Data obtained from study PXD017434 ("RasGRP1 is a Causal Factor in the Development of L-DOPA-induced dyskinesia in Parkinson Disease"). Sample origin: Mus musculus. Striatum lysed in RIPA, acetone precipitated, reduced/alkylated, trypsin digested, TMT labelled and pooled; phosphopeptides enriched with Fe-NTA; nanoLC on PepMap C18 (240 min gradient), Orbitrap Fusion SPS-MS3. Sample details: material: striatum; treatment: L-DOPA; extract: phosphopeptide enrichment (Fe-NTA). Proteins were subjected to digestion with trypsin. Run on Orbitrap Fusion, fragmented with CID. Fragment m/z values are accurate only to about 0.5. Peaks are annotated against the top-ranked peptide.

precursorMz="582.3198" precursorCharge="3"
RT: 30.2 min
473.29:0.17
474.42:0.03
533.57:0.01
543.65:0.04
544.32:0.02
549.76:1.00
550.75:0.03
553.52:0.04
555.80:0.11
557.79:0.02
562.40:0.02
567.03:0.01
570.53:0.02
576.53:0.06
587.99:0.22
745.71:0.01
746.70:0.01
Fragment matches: y2+ 473.29 | b7++ 553.52 | y6-H3PO4++ 543.65 | b8-H3PO4++ 587.99 | parent-H3PO4+++ 549.76 | parent-H2O+++ 576.53 | y2+ M+1 474.42
Best match: (+229.16)-SSSAGK(+229.16)ES(+79.97)PK(+229.16)
Reliability: 85%
Competing matches: something unlisted 15%
Chemical formula: C63[13C]12H129N15[15N]3O26P | Intensity explained: 85% | Cleavages seen: 2 of 9 | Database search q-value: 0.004 | Observed mass: 1743.938 Da